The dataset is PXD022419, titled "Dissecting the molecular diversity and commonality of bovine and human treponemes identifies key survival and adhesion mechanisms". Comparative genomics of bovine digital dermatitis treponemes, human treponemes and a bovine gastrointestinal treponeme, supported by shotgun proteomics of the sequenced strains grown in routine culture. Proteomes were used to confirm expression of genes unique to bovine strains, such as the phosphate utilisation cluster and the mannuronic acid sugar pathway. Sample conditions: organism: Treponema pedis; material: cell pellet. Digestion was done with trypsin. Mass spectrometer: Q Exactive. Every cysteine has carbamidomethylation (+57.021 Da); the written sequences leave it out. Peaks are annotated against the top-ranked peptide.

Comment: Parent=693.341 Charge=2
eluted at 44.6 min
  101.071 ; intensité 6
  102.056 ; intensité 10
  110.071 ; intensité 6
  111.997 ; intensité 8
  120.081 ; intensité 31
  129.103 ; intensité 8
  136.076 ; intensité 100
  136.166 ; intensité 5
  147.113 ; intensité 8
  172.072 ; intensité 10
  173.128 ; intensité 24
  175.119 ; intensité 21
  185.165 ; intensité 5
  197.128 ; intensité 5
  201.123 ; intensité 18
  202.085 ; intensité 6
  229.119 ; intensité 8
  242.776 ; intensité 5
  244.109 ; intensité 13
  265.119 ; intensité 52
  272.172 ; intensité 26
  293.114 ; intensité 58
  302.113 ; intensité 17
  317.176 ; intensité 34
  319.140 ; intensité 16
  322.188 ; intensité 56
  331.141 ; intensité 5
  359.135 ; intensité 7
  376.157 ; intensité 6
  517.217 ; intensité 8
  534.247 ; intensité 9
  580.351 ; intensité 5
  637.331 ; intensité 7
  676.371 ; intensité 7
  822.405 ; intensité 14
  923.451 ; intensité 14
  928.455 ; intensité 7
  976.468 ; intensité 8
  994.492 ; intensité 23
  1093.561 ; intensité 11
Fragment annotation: 175.119 (y1), 322.188 (y2), 637.331 (y5), 822.405 (y7), 923.451 (y8), 994.492 (y9), 1093.561 (y10), 293.114 (b2), 265.119 (a2), 173.128 (internal-IS-CO), 201.123 (internal-IS), 229.119 (internal-EV), 102.056 (Imm-E), 120.081 (Imm-F), 136.076 (Imm-Y)
Top hit: YEVATNAISDFR (99%)
Modifications: none
Molecular formula: C61H92N16O21
Intensity explained: 65%
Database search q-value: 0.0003
Observed mass: 1384.667 Da